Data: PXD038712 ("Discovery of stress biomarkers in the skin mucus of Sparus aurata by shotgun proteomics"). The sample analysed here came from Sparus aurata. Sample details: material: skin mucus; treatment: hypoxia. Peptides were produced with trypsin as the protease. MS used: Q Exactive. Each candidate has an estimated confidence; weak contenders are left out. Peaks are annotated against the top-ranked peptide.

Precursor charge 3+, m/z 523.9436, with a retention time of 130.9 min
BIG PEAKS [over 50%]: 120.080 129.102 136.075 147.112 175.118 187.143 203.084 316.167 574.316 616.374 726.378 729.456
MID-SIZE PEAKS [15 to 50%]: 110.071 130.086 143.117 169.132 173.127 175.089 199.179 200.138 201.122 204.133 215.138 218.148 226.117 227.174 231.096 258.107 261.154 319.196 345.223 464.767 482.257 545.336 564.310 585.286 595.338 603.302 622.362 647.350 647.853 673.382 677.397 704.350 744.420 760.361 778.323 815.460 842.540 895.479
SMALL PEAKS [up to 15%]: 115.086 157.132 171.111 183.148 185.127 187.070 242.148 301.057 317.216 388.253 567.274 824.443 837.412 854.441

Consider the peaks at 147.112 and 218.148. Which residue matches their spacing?
Gap 71.036: alanine (A), residue mass 71.037.

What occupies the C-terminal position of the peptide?
That is lysine (K).

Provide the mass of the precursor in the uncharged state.
With 1.00728 as the proton mass, (m/z − 1.00728) × 3 = 1568.809 Da.

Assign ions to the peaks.
147.112: y1
218.148: y2
319.196: y3
482.257: y4
595.338: y5
726.378: y6
854.441: y7
215.138: b2
129.102: y1-H2O
130.086: y1-NH3
200.138: y2-H2O
201.122: y2-NH3
837.412: y7-NH3
585.286: b6-H2O
187.143: a2
136.075: imm Y

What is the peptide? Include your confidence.
#1 TLTESALQMLYTAK: 0.99
Probably mixed in: KHGSVIMAAVGEAIGK [z=3] - y2 204.133, y3 317.216, y4 388.253, y6 574.316, b6 622.362, y7 673.382, y8 744.420, y9 815.460, b8 824.443, b9 895.479